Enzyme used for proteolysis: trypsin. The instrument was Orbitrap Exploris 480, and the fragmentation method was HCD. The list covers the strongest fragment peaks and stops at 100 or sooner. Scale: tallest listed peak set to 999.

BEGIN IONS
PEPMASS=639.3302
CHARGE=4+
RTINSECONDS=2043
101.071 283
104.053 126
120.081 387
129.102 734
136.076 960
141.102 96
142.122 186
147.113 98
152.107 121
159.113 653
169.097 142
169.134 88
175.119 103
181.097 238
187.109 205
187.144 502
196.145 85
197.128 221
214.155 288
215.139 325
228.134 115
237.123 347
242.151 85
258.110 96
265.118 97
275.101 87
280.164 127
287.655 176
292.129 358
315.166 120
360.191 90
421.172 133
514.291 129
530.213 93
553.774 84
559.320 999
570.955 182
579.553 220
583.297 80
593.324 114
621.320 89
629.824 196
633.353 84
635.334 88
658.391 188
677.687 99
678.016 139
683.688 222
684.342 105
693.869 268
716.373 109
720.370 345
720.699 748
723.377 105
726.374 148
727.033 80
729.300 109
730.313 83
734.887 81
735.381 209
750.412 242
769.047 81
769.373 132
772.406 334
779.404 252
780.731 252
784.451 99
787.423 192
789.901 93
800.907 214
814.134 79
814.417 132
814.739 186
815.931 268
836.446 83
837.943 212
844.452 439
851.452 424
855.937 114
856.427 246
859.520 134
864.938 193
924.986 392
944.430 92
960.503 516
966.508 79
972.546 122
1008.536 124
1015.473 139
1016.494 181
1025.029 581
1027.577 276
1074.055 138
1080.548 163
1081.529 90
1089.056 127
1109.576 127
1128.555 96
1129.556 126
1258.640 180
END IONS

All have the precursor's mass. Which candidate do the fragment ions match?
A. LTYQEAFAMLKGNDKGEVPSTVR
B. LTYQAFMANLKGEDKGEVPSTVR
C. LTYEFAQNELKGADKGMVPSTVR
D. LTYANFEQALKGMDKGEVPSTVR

(A)
Matching the b and y ions to the spectrum gives 24 for A, 16 for B, 10 for C and 14 for D.

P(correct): 0.99
Fragment ions: [(101.071, "Imm-Q"), (104.053, "Imm-M"), (120.081, "Imm-F"), (136.076, "Imm-Y"), (175.119, "y1"), (187.144, "a2"), (197.128, "b2-H2O"), (215.139, "b2"), (237.123, "TY-CO internal"), (258.110, "QE internal"), (265.118, "TY internal"), (280.164, "y5²⁺"), (292.129, "YQ internal"), (315.166, "KGE internal"), (360.191, "b3-H2O"), (421.172, "YQE internal"), (559.320, "y5"), (570.955, "b15³⁺"), (629.824, "y12²⁺"), (658.391, "y6"), (683.688, "y19³⁺"), (693.869, "y13²⁺"), (726.374, "y20³⁺"), (750.412, "y14²⁺"), (780.731, "y21³⁺"), (787.423, "y7"), (814.417, "y22³⁺"), (815.931, "y15²⁺"), (844.452, "y8"), (851.452, "y16²⁺"), (855.937, "b15²⁺"), (924.986, "y17²⁺"), (960.503, "y18²⁺"), (972.546, "y9"), (1025.029, "y19²⁺"), (1080.548, "y20-NH3²⁺"), (1081.529, "b20-H2O²⁺"), (1089.056, "y20²⁺"), (1258.640, "y12")]